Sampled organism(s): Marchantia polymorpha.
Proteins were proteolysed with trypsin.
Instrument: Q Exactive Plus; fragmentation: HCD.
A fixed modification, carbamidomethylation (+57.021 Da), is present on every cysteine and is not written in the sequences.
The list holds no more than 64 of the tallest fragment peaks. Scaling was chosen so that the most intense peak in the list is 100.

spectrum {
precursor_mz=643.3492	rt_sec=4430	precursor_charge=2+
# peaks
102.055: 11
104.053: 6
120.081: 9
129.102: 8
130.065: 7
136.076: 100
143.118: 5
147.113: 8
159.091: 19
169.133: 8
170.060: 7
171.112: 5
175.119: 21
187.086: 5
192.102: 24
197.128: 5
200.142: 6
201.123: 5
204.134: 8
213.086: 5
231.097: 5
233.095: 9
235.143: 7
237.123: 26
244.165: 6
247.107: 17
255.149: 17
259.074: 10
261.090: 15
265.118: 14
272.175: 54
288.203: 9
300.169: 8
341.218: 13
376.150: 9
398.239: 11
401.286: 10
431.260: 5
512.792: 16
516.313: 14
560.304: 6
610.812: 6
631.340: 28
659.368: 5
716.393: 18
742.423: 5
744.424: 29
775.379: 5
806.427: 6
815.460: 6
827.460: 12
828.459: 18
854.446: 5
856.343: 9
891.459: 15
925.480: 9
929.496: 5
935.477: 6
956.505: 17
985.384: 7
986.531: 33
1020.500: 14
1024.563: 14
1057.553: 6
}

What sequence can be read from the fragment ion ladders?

A precursor at m/z 643.3492 with charge 2+ means a neutral mass of 1284.684 Da.

Here is the y series, read from the C-terminus and starting from water plus a proton (19.018):
y1 147.113: +128.095 = K
y2 204.134: +57.021 = G
y4 431.260: +227.126 = a gap that may be A + R, or L/I + N, or Q + V (this step gives no order)
y5 560.304: +129.044 = E
y6 659.368: +99.064 = V
y7 716.393: +57.025 = G
y8 815.460: +99.067 = V
y9 929.496: +114.036 = N
y10 986.531: +57.035 = G
Interval from the last y ion to the full peptide (MH+): 299.16 = a gap that may be L/I + W (this step gives no order)

Combined: [299.16 Da]GNVGVE[227.126 Da]GK. These steps give only the mass of each gap.

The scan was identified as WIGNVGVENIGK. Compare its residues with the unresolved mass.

Gap 299.16 -> WI (299.163)
Gap 227.126 -> NI (227.127)
Calculated mass 1284.683 Da; observed 1284.684 Da.

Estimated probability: 99%
Annotation:
  147.113 y1
  204.134 y2
  431.260 y4
  560.304 y5
  659.368 y6
  716.393 y7
  815.460 y8
  929.496 y9
  986.531 y10
  300.169 b2
  129.102 y1-H2O
  272.175 a2
  102.055 Imm-E
  159.091 Imm-W